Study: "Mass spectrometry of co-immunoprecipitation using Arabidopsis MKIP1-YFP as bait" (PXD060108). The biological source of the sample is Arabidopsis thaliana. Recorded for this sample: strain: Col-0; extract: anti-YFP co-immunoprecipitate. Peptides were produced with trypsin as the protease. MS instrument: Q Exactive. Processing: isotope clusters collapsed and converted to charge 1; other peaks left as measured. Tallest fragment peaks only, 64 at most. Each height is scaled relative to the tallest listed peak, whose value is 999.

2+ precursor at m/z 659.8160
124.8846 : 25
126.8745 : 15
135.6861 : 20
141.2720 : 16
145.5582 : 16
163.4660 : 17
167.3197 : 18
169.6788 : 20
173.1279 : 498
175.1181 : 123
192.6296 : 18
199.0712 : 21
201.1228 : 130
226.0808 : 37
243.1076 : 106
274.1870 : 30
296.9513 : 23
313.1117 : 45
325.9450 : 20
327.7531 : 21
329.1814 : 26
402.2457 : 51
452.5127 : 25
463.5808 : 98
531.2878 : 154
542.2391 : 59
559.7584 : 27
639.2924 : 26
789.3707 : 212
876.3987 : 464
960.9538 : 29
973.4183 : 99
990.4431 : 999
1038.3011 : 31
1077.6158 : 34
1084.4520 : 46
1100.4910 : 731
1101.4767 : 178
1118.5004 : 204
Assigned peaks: [(175.1181, "y1"), (274.1870, "y2"), (402.2457, "y3"), (531.2878, "y4"), (789.3707, "y6"), (876.3987, "y7"), (990.4431, "y8"), (1118.5004, "y9"), (559.7584, "y9++"), (201.1228, "b2"), (329.1814, "b3"), (973.4183, "y8-NH3"), (1100.4910, "y9-H2O"), (1101.4767, "y9-NH3"), (173.1279, "a2"), (243.1076, "int. QN")]
Candidate: SLQNSEEEQVR - almost certain
PTMs: none; Mass error: +1.0 ppm; Observed mass: 1317.617 Da